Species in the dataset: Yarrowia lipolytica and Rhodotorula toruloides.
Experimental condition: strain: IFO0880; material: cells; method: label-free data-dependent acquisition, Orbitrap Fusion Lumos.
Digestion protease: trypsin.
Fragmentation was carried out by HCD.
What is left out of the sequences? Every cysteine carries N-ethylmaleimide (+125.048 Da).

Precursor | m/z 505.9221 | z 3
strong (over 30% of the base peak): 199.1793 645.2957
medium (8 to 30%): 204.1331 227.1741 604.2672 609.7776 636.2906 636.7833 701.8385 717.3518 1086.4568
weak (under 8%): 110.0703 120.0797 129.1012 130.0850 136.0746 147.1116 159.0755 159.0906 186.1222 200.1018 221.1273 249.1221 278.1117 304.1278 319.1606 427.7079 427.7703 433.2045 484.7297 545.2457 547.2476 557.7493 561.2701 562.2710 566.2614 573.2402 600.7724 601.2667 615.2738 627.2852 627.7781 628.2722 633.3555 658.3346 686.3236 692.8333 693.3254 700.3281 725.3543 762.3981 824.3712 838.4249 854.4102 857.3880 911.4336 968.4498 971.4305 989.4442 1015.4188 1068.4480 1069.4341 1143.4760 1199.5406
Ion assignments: 645.30 = y12++, 199.18 = a2, 609.78 = y11++, 204.13 = y2, 636.29 = y12-H2O++, 636.78 = y12-NH3++, 701.84 = y13++, 227.17 = b2, 604.27 = y6, 717.35 = y7, 854.41 = y8, 566.26 = y10++, 136.07 = Y immonium, 484.73 = y9++, 319.16 = y3, 968.45 = y9, 129.10 = y1-H2O, 147.11 = y1, 600.77 = y11-H2O++, 427.71 = y8++, 601.27 = y11-NH3++, 693.33 = y13-NH3++, 692.83 = y13-H2O++, 557.75 = y10-NH3++, 159.08 = internal-AS, 186.12 = y2-H2O, 110.07 = H immonium, 130.09 = y1-NH3, 278.11 = internal-YN, 433.20 = y4, 547.25 = y5, 700.33 = y7-NH3
Call: LIASYNHLGNNDGK (prob. 0.99)
Theoretical neutral mass: 1514.7478 Da | Precursor mass error: -2.2 ppm | Explained intensity: 76% | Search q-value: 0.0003